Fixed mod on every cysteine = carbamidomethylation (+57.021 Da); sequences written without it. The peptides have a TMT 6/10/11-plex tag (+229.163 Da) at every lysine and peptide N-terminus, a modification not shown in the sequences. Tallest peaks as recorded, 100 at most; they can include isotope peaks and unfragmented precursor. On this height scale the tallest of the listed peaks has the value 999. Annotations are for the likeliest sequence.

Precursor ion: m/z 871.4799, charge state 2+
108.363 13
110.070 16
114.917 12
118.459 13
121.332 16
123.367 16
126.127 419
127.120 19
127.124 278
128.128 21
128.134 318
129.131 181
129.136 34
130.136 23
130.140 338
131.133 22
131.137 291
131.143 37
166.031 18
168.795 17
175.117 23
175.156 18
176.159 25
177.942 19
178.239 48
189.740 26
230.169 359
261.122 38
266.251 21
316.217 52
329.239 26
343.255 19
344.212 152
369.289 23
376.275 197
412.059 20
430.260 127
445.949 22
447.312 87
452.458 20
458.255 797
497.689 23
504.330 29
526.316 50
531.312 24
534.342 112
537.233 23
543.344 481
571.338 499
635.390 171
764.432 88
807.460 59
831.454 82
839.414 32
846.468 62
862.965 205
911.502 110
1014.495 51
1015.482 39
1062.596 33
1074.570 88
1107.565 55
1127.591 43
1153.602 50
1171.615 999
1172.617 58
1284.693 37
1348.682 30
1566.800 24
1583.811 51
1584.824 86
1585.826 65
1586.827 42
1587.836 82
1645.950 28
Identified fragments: y1 (376.275) | y2 (447.312) | y3 (534.342) | y4 (635.390) | y5 (764.432) | y6 (911.502) | y7 (1074.570) | y8 (1171.615) | y9 (1284.693) | b1 (344.212) | b2 (458.255) | b3 (571.338) | b5 (831.454) | b7 (1107.565) | y8-H2O (1153.602) | b10-H2O (1348.682) | a1 (316.217) | a2 (430.260) | a3 (543.344) | p-NH3++ (862.965) | int(PY) (261.122) | int(PYFE) (537.233) | intact tag (230.169) | tag reporter (126.127) | tag reporter (127.120) | tag reporter (127.124) | tag reporter (128.128) | tag reporter (128.134) | tag reporter (129.131) | tag reporter (129.136) | tag reporter (130.136) | tag reporter (130.140) | tag reporter (131.133) | tag reporter (131.137) | tag reporter (131.143) | y8 isotope (1172.617)
Likeliest peptide: NNIPYFETSAK (0.99)
Mods: only the fixed ones | Molecular formula: C74[13C]8H126N16[15N]2O23 | Intensity explained: 85% | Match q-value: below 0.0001 | Source protein: Ras-related protein Rab-7a (RAB7A, A0ABI7WWQ7) | Position in protein: 147-157

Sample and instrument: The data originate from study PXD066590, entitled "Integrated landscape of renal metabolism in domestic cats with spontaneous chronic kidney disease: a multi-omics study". Sample: Felis catus. Recorded for this sample: material: kidney cortex. Protease used: trypsin. MS instrument: Orbitrap Fusion Lumos.